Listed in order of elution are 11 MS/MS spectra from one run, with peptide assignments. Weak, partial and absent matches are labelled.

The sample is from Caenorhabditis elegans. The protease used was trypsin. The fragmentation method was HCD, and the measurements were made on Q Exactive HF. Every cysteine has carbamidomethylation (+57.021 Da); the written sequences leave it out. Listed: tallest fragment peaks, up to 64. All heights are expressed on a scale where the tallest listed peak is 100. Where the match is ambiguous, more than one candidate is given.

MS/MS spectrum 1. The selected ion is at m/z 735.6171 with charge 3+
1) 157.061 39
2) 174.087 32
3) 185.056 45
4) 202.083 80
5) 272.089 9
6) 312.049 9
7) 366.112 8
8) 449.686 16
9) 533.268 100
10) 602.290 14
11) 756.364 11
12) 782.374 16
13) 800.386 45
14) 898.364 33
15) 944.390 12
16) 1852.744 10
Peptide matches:
1. SNSDDNCQEKEPTS[+79.9663]PSSSR, low
Assigned peaks: 174.087 is a2, 185.056 is b2-NH3, 202.083 is b2, 272.089 is b3-NH3, 449.686 is y8++, 533.268 is y5, 602.290 is y6-H3PO4, 800.386 is y8-H3PO4, 898.364 is y8

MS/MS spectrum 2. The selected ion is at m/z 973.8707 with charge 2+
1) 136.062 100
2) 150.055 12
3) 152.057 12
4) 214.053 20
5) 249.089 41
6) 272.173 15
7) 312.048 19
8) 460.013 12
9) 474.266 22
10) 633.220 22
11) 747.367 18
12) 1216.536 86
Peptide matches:
1. TM[+15.9949]AES[+79.9663]DPENESADTTPR, high
Assigned peaks: 249.089 is b2, 272.173 is y2, 474.266 is y4, 633.220 is b6-H3PO4, 747.367 is y7, 1216.536 is y11

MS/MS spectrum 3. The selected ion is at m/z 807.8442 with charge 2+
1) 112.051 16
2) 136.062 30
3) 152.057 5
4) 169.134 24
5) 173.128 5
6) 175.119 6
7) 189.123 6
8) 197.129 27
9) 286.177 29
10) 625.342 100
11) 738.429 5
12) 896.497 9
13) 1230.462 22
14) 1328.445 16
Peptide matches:
1. TDS[+79.9663]GDYGTLPPQQR, low
2. T[+79.9663]DSGDYGTLPPQQR, very low
3. TDSGDY[+79.9663]GTLPPQQR, very low
The fragments leave the site open.
Assigned peaks for the first candidate: 175.119 is y1, 625.342 is y5, 738.429 is y6, 896.497 is y8

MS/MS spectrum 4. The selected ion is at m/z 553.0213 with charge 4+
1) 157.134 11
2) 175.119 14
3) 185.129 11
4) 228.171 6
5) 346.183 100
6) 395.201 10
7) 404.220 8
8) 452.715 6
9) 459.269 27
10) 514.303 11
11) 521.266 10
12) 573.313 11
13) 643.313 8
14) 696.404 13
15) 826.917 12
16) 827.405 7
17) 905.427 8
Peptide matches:
1. KVSEEAS[+79.9663]KRPLDESNIGNR, low
2. KVS[+79.9663]EEASKRPLDESNIGNR, low
3. KVSEEASKRPLDES[+79.9663]NIGNR, very low
The fragments leave the site open.
Assigned peaks for the first candidate: 175.119 is y1, 228.171 is b2, 346.183 is y3, 395.201 is y7++, 452.715 is y8++, 459.269 is y4, 573.313 is y5, 643.313 is y6-NH3, 826.917 is b15-H3PO4++

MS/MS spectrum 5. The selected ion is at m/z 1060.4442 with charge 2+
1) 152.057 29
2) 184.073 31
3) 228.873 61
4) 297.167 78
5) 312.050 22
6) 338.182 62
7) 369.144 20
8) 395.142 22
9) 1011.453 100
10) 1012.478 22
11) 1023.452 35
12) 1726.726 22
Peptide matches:
1. RGT[+79.9663]PVNNYDGPQSSNDYR, low
Assigned peaks: 297.167 is b3-H3PO4, 338.182 is y2, 395.142 is b3, 1011.453 is parent-H3PO4++, 1023.452 is y9

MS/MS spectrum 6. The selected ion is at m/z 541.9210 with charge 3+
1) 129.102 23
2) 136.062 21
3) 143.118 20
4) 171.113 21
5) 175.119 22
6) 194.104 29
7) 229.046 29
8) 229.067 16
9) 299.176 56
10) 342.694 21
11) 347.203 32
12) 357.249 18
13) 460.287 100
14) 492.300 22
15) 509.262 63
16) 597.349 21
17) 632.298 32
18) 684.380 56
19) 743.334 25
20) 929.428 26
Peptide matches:
1. S[+79.9663]TDRETAVSHLTAR, low
2. STDRET[+79.9663]AVSHLTAR, very low
3. ST[+79.9663]DRETAVSHLTAR, very low
The fragments leave the site open.
Assigned peaks for the first candidate: 143.118 is int(AV-CO), 171.113 is int(AV), 175.119 is y1, 299.176 is y5++, 342.694 is y6++, 347.203 is y3, 460.287 is y4, 509.262 is parent-H3PO4+++, 597.349 is y5, 684.380 is y6, 743.334 is b7-H3PO4, 929.428 is b9-H3PO4

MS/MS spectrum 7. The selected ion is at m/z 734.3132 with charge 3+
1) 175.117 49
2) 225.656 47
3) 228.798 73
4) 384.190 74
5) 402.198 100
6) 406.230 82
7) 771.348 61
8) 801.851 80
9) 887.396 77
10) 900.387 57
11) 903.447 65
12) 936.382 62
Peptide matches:
1. SDKAVFDGADS[+79.9663]KEYSDSTAK, high
Assigned peaks: 384.190 is b4-H2O, 402.198 is b4, 406.230 is y4, 771.348 is y7, 801.851 is y15-H3PO4++, 900.387 is y8

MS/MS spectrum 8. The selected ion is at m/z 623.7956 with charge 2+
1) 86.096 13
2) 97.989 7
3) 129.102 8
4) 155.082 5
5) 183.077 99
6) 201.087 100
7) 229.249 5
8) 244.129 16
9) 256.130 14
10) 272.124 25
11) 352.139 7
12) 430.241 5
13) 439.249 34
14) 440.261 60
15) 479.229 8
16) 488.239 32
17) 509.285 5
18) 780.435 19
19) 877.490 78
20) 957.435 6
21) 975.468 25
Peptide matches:
1. [+42.0106]-SAAPGTIS[+79.9663]PPAR, high
Assigned peaks: 86.096 is imm L/I, 155.082 is int(PG), 183.077 is b2-H2O, 201.087 is b2, 244.129 is a3, 256.130 is int(PGT), 272.124 is b3, 439.249 is y9-H3PO4++, 440.261 is y4, 479.229 is y9-H2O++, 488.239 is y9++, 509.285 is y5-H3PO4, 780.435 is y8-H3PO4, 877.490 is y9-H3PO4, 975.468 is y9

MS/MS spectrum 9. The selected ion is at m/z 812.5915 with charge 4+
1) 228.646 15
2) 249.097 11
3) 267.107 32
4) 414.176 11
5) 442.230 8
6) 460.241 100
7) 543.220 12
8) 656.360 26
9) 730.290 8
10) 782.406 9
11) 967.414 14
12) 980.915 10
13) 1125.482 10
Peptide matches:
1. EHFEPEDDHSHVVGSQEYSASGS[+79.9663]PVPSEK, high
Assigned peaks: 249.097 is b2-H2O, 267.107 is b2, 414.176 is b3, 442.230 is y4-H2O, 460.241 is y4, 543.220 is b4, 656.360 is y6, 730.290 is b12++, 782.406 is y8-H3PO4, 967.414 is y9, 1125.482 is y11

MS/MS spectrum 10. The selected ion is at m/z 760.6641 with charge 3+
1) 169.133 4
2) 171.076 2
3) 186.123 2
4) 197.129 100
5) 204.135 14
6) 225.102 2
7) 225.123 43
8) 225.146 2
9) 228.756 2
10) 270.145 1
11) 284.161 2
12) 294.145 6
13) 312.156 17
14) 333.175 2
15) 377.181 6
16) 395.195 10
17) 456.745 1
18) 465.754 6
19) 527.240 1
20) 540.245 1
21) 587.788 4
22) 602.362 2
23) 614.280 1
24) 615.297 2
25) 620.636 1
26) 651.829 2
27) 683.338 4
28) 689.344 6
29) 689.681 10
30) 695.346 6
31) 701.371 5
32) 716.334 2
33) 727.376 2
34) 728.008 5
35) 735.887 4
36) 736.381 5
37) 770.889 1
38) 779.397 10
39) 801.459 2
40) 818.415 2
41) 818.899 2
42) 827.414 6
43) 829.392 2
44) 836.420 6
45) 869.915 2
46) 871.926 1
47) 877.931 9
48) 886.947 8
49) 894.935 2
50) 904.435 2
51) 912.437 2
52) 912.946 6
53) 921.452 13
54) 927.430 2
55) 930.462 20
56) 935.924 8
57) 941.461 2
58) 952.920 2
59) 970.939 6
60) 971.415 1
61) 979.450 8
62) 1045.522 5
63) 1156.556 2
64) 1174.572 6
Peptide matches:
1. [+42.0106]-S[+79.9663]LSTNSS[+79.9663]VKEDEAQRIEGK, high
Assigned peaks: 186.123 is y2-H2O, 204.135 is y2, 225.123 is b2-H3PO4, 312.156 is b3-H3PO4, 333.175 is y3, 456.745 is y8-H2O++, 465.754 is y8++, 527.240 is b5-H3PO4, 587.788 is y10++, 602.362 is y5, 614.280 is b6-H3PO4, 651.829 is y11++, 701.371 is y12++, 728.008 is parent-H3PO4+++, 735.887 is y13-H3PO4++, 779.397 is y14-H3PO4++, 801.459 is y7, 836.420 is y15-H3PO4++, 886.947 is y16-H3PO4++, 927.430 is y16-NH3++, 930.462 is y17-H3PO4++, 935.924 is y16++, 970.939 is y17-NH3++, 979.450 is y17++, 1045.522 is y9, 1156.556 is y10-H2O, 1174.572 is y10

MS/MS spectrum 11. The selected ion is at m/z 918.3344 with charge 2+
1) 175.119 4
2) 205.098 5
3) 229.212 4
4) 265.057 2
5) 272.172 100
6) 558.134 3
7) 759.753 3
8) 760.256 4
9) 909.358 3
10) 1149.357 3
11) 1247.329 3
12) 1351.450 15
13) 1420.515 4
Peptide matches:
1. FGLPS[+79.9663]DDDDEYDDPR, high
Assigned peaks: 175.119 is y1, 205.098 is b2, 265.057 is int(PS[+79.9663]), 272.172 is y2, 759.753 is y12++, 760.256 is y12++ 13C, 909.358 is y7, 1420.515 is y12-H3PO4